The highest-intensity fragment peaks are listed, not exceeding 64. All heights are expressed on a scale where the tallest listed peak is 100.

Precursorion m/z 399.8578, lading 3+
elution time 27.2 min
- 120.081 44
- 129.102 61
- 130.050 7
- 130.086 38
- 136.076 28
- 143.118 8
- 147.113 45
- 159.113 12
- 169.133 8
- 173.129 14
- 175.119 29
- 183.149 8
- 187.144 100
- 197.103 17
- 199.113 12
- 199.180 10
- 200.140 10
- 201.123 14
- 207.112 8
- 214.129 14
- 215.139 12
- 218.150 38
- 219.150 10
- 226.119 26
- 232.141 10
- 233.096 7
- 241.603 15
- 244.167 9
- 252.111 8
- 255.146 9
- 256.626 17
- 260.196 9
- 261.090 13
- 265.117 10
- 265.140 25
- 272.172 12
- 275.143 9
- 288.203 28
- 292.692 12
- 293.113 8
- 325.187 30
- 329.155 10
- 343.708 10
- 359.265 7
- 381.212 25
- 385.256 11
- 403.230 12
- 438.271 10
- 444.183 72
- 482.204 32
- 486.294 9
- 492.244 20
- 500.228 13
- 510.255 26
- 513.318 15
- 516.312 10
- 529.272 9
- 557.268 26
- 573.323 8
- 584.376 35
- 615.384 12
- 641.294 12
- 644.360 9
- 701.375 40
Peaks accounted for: y1-18 129.102, y1-17 130.086, Y immonium 136.076, y1 147.113, b2-17 197.103, y2-18 200.140, y2-17 201.123, b2 214.129, y2 218.150, b3 329.155, y3 381.212, b4 444.183, y4-18 492.244, y4 510.255, a5 529.272, b5 557.268, y5 641.294
ID: GRN(deam)DLMEYAK - very strong, 99%
Modified residues: deamidation on N3 | Calculated mass: 1196.5496 Da | Bond coverage: 8 of 9 | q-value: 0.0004 | Protein: Argininosuccinate synthase (Ass1, P16460) | Location: 156-165 | Precursor neutral mass: 1196.552 Da | Order not fixed by the main ion series: G1-R2

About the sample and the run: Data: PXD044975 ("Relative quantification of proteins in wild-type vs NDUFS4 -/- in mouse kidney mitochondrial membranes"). Origin (species): Mus musculus. Recorded for this sample: material: kidney mitochondrial membranes; genotype: Ndufs4 knockout (-/-); health: Leigh syndrome model; time: age 4-5 weeks. Digestion protease: trypsin. These are HCD spectra acquired on Q Exactive HF.